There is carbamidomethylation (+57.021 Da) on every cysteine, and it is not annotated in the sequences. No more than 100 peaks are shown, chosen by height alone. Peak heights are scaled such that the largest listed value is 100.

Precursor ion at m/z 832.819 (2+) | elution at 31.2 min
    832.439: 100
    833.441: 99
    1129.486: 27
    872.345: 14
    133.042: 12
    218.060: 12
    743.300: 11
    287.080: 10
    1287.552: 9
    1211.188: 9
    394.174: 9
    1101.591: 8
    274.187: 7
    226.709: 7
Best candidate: GCCGTGTVEYGESCK (90%)
Modified residues: only the fixed ones
Intensity explained: 28%
Bond coverage: 6 of 14
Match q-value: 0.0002
Source protein: Uncharacterized protein (LOC101244636, A0A3Q7F5B6)
Residues: 305-319
Neutral mass: 1663.623 Da
Order not fixed by the main ion series: G1-C2, G4-T5, G6-V8, Y10-E12, S13-K15
Annotation:
133.042 → immonium C(cam)
218.060 → b2+
394.174 → y3+
743.300 → y6+
872.345 → y7+
1129.486 → y10+
1287.552 → y12+

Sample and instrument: The sample under study is from Solanum lycopersicum. Sample details: strain: Micro-Tom; material: stamens from 10 mm floral buds. Protease: trypsin. Instrument used: Q Exactive.